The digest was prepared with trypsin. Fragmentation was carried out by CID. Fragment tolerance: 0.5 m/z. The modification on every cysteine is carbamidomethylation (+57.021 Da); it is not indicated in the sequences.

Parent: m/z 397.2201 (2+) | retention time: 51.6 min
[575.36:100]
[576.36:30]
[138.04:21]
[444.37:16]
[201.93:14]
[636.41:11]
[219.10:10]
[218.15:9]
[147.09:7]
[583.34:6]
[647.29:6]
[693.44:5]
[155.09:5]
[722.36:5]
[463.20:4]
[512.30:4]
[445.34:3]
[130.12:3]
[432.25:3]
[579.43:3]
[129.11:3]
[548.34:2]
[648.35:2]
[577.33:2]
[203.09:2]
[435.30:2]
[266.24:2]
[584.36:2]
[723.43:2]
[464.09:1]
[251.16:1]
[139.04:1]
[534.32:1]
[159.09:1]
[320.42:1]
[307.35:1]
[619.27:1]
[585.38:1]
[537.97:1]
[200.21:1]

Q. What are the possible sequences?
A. {"AM(ox)MLLAK": "confident, 99%"}

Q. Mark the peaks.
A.
129.11  y1-18
130.12  y1-17
147.09  y1
218.15  y2
219.10  b2
444.37  y4
445.34  y4 iso1
463.20  b4
464.09  b4 iso1
548.34  a5
575.36  y5
647.29  b6
648.35  b6 iso1
722.36  y6
723.43  y6 iso1